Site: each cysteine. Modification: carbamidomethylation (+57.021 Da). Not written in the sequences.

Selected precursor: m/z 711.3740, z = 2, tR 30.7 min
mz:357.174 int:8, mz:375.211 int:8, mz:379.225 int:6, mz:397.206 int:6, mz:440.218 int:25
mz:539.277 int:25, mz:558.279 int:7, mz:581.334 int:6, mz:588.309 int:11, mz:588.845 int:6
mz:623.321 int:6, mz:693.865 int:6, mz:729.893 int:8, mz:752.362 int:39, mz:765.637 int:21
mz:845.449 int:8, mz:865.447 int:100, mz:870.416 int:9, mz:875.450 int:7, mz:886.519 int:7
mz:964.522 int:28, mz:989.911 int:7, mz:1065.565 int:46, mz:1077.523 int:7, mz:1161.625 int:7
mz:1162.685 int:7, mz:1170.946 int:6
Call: DIQTVIETFMPK
Probability correct: 0.99
Modifications: none | Mass error: +4.4 ppm | Bond coverage: 6 of 11 | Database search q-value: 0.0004 | Source protein: Serine protease family S33 (P43SY_011297, A0AAD5Q0W9)
Annotated peaks: b3 357.17; y3 375.21; b4-H2O 440.22; b5-H2O 539.28; y10-H2O++ 588.31; y5 623.32; y6 752.36; y7 865.45; y8 964.52; y9 1065.57

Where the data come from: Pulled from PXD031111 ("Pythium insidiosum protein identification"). This one is from Pythium sp. PV So7. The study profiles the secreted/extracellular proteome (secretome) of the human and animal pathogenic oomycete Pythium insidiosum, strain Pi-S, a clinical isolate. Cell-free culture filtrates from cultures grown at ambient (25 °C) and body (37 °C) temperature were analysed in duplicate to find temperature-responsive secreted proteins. The sample: strain: Pi-S; material: cell-free culture filtrate; medium: Sabouraud dextrose broth; time: 7 days; treatment: 37 °C (body temperature). Proteins were cut into peptides with trypsin. The mass spectrometer was Bruker Daltonics micrOTOF series.